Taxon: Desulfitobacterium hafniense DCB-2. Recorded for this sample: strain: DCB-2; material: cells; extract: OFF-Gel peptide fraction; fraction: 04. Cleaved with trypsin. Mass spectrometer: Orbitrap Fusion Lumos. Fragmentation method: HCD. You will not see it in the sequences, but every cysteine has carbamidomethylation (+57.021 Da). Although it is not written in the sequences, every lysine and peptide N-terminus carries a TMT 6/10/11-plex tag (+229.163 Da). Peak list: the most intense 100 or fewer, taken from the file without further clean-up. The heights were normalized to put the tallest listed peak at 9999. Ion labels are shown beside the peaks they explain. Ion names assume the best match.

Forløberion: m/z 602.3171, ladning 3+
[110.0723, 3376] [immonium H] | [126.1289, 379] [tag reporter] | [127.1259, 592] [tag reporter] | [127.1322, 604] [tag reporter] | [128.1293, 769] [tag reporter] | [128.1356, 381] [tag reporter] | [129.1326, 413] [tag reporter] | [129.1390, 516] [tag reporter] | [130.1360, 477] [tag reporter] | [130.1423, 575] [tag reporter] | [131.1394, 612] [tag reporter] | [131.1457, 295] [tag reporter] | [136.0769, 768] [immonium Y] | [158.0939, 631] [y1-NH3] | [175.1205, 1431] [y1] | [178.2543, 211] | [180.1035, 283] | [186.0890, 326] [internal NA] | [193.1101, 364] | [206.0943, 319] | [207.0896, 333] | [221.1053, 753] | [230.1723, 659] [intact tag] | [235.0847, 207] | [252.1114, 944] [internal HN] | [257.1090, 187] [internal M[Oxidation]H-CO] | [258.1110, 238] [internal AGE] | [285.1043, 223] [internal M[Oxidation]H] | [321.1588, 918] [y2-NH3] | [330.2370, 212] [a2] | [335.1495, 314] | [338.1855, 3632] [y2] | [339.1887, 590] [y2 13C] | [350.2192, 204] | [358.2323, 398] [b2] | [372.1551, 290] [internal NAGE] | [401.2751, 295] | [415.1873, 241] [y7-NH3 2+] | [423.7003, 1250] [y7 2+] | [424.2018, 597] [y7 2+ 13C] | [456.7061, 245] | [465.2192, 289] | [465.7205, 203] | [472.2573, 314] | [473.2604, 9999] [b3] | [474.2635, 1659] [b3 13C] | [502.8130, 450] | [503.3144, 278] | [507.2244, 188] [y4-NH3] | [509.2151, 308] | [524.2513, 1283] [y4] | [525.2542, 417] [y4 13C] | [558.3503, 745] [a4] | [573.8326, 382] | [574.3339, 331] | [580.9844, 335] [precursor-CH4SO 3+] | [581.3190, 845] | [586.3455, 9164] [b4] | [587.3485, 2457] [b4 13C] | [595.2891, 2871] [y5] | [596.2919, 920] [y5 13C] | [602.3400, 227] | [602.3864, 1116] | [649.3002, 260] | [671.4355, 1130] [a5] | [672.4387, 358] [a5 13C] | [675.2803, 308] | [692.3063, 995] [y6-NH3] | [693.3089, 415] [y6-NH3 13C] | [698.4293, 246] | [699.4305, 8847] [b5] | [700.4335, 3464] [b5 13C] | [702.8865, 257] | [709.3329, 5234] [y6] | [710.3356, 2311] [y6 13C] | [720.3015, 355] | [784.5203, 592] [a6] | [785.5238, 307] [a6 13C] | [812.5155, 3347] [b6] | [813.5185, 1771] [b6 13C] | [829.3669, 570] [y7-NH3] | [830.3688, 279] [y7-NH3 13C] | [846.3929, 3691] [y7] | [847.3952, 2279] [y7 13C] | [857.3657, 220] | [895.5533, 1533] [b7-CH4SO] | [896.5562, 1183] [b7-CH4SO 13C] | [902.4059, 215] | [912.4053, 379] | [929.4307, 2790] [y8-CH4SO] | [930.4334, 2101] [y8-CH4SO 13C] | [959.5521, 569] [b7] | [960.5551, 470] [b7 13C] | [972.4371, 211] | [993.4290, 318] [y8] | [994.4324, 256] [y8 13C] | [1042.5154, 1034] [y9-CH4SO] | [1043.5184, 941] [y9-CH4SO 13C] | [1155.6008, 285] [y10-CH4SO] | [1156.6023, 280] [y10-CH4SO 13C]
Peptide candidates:
* GADILLM[Oxidation]HNAGEYR (99%)
Calculated monoisotopic mass: 1803.9141 Da | Intensity explained: 90% | Bond coverage: 11 of 13 | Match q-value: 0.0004 | Species: Desulfitobacterium hafniense